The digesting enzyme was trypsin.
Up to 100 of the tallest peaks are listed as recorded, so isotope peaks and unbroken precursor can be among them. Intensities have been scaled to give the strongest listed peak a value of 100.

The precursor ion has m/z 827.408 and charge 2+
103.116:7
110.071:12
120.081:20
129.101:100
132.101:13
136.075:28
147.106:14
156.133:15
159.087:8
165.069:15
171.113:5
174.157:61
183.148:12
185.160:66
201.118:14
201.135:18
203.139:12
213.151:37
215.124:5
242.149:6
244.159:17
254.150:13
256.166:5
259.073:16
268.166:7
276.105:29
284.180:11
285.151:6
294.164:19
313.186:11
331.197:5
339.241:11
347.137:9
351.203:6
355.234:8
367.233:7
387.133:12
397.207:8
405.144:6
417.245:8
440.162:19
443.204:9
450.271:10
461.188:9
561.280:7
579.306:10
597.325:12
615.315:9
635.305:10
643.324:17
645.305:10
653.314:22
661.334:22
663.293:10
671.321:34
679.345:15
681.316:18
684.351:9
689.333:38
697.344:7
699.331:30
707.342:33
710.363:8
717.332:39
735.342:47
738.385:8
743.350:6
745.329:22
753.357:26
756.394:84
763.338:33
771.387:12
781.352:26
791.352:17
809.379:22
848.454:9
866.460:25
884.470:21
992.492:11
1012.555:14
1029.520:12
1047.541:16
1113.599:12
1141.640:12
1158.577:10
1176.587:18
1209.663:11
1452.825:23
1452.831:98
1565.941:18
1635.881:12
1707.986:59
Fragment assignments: 129.101 (a2), 132.101 (y1), 136.075 (imm Y), 203.139 (y2), 254.150 (b3), 313.186 (y3-18), 331.197 (y3), 339.241 (a4), 367.233 (b4), 450.271 (b5-18), 579.306 (b6-18), 597.325 (b6), 684.351 (b7), 771.387 (b8), 866.460 (b9-18), 884.470 (b9), 1029.520 (b10-18), 1047.541 (b10), 1158.577 (b11-18), 1176.587 (b11)
Hits:
#1 VGPLTESSIYEM[Oxidation]QAL	very high, 99%
PTMs: oxidation on M12 | Calculated monoisotopic mass: 1652.7967 Da | Share of listed intensity explained: 20% | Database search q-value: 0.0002 | Neutral mass: 1652.801 Da | Order not fixed by the main ion series: V1-P3, T5-E6